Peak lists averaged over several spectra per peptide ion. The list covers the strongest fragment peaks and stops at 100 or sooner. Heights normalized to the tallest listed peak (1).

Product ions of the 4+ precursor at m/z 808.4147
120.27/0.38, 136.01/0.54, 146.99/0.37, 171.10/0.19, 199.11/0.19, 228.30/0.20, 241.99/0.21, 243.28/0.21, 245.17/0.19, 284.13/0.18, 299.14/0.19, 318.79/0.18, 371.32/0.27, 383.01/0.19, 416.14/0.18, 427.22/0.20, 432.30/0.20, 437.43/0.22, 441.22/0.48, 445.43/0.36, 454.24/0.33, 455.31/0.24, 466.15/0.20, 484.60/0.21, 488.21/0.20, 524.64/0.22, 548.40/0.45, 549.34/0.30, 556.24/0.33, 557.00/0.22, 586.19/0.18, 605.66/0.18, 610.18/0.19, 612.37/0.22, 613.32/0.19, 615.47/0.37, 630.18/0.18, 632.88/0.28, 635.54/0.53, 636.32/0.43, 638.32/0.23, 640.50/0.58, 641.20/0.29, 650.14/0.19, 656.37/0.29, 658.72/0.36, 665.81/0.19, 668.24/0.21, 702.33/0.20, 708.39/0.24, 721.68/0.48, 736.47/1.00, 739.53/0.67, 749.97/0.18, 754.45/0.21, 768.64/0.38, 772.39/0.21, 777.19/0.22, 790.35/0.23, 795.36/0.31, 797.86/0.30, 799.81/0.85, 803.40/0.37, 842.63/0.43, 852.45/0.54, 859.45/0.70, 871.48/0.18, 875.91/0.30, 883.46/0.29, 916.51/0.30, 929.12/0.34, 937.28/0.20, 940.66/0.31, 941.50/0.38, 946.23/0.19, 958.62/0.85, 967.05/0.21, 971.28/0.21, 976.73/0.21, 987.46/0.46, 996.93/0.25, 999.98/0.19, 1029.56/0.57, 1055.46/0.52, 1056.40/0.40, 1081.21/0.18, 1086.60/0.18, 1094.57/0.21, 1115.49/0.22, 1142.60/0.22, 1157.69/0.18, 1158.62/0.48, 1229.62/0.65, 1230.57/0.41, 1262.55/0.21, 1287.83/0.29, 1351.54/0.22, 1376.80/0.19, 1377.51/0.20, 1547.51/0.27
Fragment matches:
- y4, 548.40
- y5, 635.54
- y6, 736.47
- y7, 883.46
- y8, 940.66
- y9, 1055.46
- y10, 1142.60
- y11, 1229.62
- y11²⁺, 615.47
- y12, 1376.80
- b2, 199.11
- b5, 454.24
- b8, 739.53
- b9, 852.45
- b17²⁺, 871.48
- y17-H2O²⁺, 967.05
- a2 or b4²⁺, 171.10
- imm. F, 120.27
- imm. Y, 136.01
- y9+i, 1056.40
- y11+i, 1230.57
Peptide: TPAALITALN[Deamidated]QQGYQLGLFSSDGFTSPLYR - 98%
Monoisotopic mass: 3229.6295 Da
Matched intensity: 28%
Backbone bonds with an ion: 14 of 29
Taxon: Escherichia coli

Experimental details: The material is from Escherichia coli. Which fragmentation method? HCD. Fragments were measured at unit resolution, so match them within 0.5 m/z.